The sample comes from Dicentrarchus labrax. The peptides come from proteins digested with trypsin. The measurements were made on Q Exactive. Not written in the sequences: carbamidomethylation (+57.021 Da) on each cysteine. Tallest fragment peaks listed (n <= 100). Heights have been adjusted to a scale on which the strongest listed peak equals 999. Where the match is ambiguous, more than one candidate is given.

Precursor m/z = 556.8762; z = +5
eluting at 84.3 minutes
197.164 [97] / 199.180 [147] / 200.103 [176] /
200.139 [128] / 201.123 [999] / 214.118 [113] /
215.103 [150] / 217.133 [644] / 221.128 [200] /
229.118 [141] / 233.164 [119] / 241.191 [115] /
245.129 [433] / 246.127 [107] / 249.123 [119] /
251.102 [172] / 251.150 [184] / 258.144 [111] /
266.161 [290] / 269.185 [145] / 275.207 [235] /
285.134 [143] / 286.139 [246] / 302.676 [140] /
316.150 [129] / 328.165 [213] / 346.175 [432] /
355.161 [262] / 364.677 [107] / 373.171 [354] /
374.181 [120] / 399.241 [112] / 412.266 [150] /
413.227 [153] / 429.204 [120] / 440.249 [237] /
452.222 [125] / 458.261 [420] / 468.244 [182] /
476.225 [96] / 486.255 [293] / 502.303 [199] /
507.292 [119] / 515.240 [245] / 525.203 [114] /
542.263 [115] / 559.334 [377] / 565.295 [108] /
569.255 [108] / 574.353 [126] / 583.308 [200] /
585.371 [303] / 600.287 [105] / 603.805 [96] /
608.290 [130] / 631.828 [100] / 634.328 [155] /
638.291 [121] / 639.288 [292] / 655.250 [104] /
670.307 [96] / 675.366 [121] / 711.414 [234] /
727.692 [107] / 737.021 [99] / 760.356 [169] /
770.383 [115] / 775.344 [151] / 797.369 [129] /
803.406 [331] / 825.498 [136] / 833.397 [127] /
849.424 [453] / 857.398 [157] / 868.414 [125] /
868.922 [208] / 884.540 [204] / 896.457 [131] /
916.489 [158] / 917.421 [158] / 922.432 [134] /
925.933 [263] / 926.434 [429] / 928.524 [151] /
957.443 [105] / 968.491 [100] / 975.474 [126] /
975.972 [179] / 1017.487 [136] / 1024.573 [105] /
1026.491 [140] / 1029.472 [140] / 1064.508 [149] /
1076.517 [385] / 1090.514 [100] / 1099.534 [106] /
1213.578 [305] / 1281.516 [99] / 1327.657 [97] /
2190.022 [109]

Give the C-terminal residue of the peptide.
Lysine, K.

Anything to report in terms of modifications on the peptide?
No.

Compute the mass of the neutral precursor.
2779.345 Da, found by subtracting 1.00728 from the m/z and multiplying the difference by 5.

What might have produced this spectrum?
SLDGIPFTVDASNHIHCIEDFHKK (confidence 0.99)

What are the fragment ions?
275.207 (y2 +KK), 412.266 (y3 +H), 559.334 (y4 +F), 803.406 (y6 +ED), 916.489 (y7 +I), 1076.517 (y8 +C), 1213.578 (y9 +H), 868.414 (y14²⁺), 925.933 (y15²⁺ +D), 975.474 (y16²⁺ +V), 1099.534 (y18²⁺ +FT), 201.123 (b2 +SL), 316.150 (b3 +D), 373.171 (b4 +G), 486.255 (b5 +I), 583.308 (b6 +P), 917.421 (y15-NH3²⁺), 1090.514 (y18-H2O²⁺), 355.161 (b4-H2O), 468.244 (b5-H2O), 565.295 (b6-H2O), 458.261 (a5), 286.139 (int. LDG), 328.165 (int. PFT-H2O), 346.175 (int. PFT), 413.227 (int. FHK), 452.222 (int. SNHI), 868.922 (y14²⁺ 13C), 926.434 (y15²⁺ 13C), 975.972 (y16²⁺ 13C)